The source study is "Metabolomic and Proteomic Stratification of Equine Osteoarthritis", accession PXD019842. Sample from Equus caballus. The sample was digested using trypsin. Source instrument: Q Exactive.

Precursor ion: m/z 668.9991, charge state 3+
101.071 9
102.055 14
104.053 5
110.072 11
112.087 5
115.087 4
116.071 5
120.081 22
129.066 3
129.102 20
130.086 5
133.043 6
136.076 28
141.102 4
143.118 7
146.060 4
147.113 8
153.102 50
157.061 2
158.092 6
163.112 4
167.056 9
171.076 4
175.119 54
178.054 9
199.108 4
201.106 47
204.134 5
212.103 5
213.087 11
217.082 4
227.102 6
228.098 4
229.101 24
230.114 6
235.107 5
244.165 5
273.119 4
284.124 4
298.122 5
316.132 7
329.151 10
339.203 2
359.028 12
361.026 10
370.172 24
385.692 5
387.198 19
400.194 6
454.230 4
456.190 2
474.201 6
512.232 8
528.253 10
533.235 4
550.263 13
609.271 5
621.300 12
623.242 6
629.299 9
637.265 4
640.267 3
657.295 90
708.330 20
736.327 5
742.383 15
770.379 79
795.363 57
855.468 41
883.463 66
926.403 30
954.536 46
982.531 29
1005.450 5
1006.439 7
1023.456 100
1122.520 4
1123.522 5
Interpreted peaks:
imm(Q)	101.071
imm(E)	102.055
imm(M)	104.053
imm(R-NH3)	112.087
imm(Y)	136.076
y1-NH3	158.092
y1	175.119
internal PM-CO	201.106
internal PD	213.087
internal PM	229.101
internal AY	235.107
y2-NH3	273.119
internal PMS-H2O	298.122
internal PMS	316.132
b5++	329.151
y3-NH3	370.172
b6++	385.692
y3	387.198
b3	400.194
internal PMSSA	474.201
y9++	512.232
b4	528.253
y4-NH3	533.235
y4	550.263
y5	621.300
a5	629.299
internal PMSSAY	637.265
b5-NH3	640.267
b5	657.295
y6	708.330
a6	742.383
b6	770.379
y7	795.363
a7	855.468
b7	883.463
y8	926.403
a8	954.536
b8	982.531
y9-H2O	1005.450
y9	1023.456
y10	1122.520
y10 iso1	1123.522
Candidate: [Carbamidomethyl]-RGEQELLVPMSSAYPDR (confidence 65%) / RGE[Carbamidomethyl]QELLVPMSSAYPDR (confidence 5%) / something else (confidence 30%)
Localization is not certain.
Observed mass: 2003.975 Da